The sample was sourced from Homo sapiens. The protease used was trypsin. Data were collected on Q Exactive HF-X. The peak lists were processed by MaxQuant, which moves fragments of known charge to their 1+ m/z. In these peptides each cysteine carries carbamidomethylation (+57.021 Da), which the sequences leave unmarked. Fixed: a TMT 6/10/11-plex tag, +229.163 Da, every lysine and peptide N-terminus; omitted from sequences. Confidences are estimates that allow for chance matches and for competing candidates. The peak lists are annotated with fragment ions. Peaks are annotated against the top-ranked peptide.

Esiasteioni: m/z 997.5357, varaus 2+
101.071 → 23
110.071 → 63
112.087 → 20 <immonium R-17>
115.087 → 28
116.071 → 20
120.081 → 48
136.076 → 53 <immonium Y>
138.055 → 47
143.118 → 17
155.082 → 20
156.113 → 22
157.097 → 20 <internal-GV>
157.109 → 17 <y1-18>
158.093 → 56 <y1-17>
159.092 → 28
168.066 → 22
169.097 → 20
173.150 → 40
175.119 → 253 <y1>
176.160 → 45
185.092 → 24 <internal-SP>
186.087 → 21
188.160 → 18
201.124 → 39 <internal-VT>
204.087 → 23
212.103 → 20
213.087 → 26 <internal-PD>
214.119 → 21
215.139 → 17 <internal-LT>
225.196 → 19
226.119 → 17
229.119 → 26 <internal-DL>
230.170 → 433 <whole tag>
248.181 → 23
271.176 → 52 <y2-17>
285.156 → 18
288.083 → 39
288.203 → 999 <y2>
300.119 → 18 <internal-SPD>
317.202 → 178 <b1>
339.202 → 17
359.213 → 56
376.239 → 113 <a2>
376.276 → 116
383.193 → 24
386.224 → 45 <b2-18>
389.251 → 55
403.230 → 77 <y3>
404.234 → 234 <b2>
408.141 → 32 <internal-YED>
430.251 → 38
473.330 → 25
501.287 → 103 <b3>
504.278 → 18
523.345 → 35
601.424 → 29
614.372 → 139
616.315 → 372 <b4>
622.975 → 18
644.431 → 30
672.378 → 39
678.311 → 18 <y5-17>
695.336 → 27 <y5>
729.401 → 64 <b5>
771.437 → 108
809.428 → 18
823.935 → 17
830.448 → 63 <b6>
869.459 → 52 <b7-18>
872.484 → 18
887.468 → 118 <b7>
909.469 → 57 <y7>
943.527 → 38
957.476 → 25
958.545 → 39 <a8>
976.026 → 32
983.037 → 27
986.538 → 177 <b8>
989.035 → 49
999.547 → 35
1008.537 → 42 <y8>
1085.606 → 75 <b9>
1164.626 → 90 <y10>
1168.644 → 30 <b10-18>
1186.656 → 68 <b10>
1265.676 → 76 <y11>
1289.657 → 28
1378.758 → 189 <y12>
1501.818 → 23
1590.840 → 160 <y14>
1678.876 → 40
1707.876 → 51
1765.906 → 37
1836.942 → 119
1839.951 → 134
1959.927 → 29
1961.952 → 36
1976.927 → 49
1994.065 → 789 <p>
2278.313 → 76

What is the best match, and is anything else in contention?
#1 SSPDLTGVVTIYEDLR (confidence 99%)

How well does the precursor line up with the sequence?
The expected m/z is 997.5358, making the error -0.1 ppm.

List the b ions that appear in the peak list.
b1, b2, b3, b4, b5, b6, b7, b8, b9 and b10.